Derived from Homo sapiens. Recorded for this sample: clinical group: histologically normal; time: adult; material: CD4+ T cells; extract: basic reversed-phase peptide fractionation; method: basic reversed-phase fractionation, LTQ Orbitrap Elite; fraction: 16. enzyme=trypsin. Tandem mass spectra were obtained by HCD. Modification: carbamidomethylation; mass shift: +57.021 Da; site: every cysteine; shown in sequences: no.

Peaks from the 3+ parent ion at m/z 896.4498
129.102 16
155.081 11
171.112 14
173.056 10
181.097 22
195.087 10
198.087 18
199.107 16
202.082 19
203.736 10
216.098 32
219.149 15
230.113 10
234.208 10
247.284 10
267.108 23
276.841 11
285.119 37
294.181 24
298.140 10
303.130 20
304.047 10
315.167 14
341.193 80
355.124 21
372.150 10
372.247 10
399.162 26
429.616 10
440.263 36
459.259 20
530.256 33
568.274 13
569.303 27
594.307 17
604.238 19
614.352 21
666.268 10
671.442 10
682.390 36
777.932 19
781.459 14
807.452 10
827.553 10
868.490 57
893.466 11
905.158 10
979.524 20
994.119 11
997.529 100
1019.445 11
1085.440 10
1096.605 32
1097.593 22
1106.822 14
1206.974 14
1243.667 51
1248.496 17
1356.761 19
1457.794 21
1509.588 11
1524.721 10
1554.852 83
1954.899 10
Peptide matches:
#1 (carb)-ATSNLTQENMPTLFVESVLEVHGK, very high, 99%
Molecular formula: C116H187N31O40S; Mass error: +0.1 ppm; Protein match: Cullin-2 (CUL2, Q13617); Location: 326-349; Organism: Homo sapiens; Observed mass: 2686.328 Da
What each peak is: 341.19 is y3 | 440.26 is y4 | 569.30 is y5 | 682.39 is y6 | 781.46 is y7 | 868.49 is y8 | 997.53 is y9 | 1096.61 is y10 | 1243.67 is y11 | 1356.76 is y12 | 1457.79 is y13 | 1554.85 is y14 | 777.93 is y14++ | 216.10 is b2 | 303.13 is b3 | 530.26 is b5 | 129.10 is y1-H2O | 979.52 is y9-H2O | 198.09 is b2-H2O | 285.12 is b3-H2O | 399.16 is b4-H2O | 171.11 is int(PT-CO) | 181.10 is int(PT-H2O) | 195.09 is int(HG) | 199.11 is int(PT) | 202.08 is int(SN) | 230.11 is int(TQ) | 315.17 is int(SNL) | 372.15 is int(QEN) | 459.26 is int(PTLF)